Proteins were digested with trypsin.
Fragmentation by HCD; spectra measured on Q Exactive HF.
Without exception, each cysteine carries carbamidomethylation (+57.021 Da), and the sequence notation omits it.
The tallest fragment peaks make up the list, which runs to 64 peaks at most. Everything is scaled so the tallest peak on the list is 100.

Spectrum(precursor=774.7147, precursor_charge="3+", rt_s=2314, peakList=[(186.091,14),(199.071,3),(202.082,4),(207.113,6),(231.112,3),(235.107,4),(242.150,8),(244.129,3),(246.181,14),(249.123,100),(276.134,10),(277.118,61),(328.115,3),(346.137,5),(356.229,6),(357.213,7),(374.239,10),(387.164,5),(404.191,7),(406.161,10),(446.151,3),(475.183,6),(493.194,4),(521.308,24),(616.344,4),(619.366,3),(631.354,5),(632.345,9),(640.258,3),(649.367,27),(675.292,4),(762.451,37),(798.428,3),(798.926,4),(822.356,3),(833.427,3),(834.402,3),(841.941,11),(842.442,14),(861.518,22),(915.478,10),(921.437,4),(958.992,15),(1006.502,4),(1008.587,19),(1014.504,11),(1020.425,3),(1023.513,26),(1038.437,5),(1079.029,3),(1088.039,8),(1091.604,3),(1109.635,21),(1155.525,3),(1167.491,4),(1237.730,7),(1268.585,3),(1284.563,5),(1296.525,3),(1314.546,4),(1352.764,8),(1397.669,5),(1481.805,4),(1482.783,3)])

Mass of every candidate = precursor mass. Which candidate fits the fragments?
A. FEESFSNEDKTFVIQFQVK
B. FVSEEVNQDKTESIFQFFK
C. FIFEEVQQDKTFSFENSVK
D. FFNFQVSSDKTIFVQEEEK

Final answer: A, FEESFSNEDKTFVIQFQVK.

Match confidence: 0.99
Identified fragments: {"internal SN": 202.082, "internal SF-28": 207.113, "internal SF": 235.107, "internal IQ": 242.150, "internal DK": 244.129, "y2": 246.181, "a2": 249.123, "internal QF": 276.134, "b2": 277.118, "y3-18": 356.229, "y3-17": 357.213, "y3": 374.239, "internal QFQ": 404.191, "b3": 406.161, "internal SNED": 446.151, "b4-18": 475.183, "b4": 493.194, "y4": 521.308, "y10^2": 619.366, "y5-17": 632.345, "b5": 640.258, "y5": 649.367, "y6": 762.451, "y13^2": 798.428, "y13^2 iso1": 798.926, "y14-17^2": 833.427, "y14^2": 841.941, "y14^2 iso1": 842.442, "y7": 861.518, "y15^2": 915.478, "y16^2": 958.992, "y8": 1008.587, "y17-18^2": 1014.504, "y17^2": 1023.513, "y18-18^2": 1079.029, "y18^2": 1088.039, "y9": 1109.635, "y10": 1237.730, "b11": 1314.546, "y11": 1352.764, "y12": 1481.805}